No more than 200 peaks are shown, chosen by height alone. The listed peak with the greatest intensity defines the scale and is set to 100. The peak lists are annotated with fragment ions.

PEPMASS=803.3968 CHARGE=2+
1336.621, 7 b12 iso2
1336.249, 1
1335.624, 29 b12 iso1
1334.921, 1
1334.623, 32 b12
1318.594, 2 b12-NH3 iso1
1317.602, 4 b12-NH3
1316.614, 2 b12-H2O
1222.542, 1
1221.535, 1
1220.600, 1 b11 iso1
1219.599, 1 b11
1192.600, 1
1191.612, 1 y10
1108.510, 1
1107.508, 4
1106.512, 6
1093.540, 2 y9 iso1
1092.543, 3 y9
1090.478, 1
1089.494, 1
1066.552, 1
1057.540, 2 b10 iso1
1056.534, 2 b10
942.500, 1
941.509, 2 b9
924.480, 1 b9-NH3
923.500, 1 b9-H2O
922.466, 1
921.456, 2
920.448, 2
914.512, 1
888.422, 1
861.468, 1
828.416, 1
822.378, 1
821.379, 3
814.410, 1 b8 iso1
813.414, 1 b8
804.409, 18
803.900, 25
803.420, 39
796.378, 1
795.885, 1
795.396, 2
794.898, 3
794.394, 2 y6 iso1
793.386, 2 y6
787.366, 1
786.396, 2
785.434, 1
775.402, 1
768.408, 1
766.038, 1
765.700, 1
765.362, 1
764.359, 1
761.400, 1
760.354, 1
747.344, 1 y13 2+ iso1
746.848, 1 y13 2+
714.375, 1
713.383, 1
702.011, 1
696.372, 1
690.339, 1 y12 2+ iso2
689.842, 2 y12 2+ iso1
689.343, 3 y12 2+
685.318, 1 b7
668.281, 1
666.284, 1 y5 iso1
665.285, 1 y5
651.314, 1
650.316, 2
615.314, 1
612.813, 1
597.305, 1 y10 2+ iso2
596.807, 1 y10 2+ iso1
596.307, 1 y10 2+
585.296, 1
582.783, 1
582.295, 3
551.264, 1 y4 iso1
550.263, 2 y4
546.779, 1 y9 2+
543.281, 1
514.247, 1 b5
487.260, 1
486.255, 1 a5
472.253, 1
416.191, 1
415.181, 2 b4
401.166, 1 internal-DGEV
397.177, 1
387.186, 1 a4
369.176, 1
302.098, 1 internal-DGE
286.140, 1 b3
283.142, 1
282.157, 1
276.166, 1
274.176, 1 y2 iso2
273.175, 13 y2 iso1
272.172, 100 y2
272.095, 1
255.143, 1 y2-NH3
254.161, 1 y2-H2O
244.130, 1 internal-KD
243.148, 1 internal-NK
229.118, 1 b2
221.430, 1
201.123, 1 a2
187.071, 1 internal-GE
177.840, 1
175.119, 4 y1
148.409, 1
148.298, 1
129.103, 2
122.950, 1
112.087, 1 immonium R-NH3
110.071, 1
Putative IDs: {"IDGEVGNKKDYDPR": "99%"}
Chemical formula: C68H108N20O25
Species: Akkermansia muciniphila
Measured neutral mass: 1604.779 Da

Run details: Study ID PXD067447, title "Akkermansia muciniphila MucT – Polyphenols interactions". Sample organism: Akkermansia muciniphila ATCC BAA-835. Recorded for this sample: strain: MucT (ATCC BAA-835); material: cells; medium: basal medium; treatment: vehicle control; time: 12 h. For digestion, trypsin was used. Instrument used: Orbitrap Exploris 480. Fragmentation used: HCD.